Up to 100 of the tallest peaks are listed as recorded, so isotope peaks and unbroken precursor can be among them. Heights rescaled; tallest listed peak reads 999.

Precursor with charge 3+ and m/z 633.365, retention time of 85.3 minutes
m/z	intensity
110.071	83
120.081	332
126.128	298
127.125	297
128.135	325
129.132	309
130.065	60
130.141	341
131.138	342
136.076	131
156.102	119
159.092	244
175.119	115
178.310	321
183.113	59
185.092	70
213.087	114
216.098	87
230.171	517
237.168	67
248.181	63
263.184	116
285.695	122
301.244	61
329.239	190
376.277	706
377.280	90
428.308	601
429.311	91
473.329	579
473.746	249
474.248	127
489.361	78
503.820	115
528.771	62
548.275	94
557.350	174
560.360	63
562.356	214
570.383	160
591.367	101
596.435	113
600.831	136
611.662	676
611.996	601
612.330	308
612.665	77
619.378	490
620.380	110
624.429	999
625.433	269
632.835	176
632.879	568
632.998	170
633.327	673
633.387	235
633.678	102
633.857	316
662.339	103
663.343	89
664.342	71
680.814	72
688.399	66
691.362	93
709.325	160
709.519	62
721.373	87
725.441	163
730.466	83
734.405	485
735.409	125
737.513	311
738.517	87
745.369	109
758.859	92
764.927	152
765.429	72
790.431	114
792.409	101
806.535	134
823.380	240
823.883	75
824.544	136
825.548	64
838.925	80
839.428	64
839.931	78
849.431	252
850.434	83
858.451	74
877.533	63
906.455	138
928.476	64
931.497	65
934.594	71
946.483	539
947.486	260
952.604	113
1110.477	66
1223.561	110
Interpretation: (tmt)-VVPVLSQPDDGWK(tmt)
Assignment confidence: 99%
Not ruled out: none in contention
Modified residues: a TMT 6/10/11-plex tag on the N-terminus and a TMT 6/10/11-plex tag on K13
Chemical formula: C82[13C]8H142N18[15N]2O24
Theoretical neutral mass: 1897.0715 Da
Cleavages seen: 11 of 12
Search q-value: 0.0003
Protein match: F9L1.8 protein (FNRL, Q9XI55)
Protein positions: 229-241
Species: Arabidopsis thaliana
Neutral mass: 1897.073 Da
Assignments: reporter ion 126.128; reporter ion 127.125; reporter ion 128.135; reporter ion 129.132; reporter ion 130.141; reporter ion 131.138; imm W 159.092; internal-PD-28 185.092; internal-PD 213.087; internal-SQ 216.098; whole tag 230.171; a1 301.244; b1 329.239; y1 376.277; y1 iso1 377.280; b2 428.308; b2 iso1 429.311; y6^2 473.746; y6^2 iso1 474.248; y7-18^2 528.771; y2 562.356; a4 596.435; y3 619.378; y3 iso1 620.380; b4 624.429; b4 iso1 625.433; a5 709.519; y4 734.405; y4 iso1 735.409; b5 737.513; b5 iso1 738.517; b6-18 806.535; b6 824.544; b6 iso1 825.548; y5 849.431; y5 iso1 850.434; y6-18 928.476; b7-18 934.594; y6 946.483; y6 iso1 947.486; b7 952.604

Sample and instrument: The origin of the sample is Arabidopsis thaliana. Sample conditions: strain: Col-4; material: seedlings; genotype: wild type; medium: half-strength Murashige and Skoog, 1% sucrose, agar; fraction: 5. Proteins were digested with trypsin. Instrument: Orbitrap Fusion Lumos; fragmentation: HCD.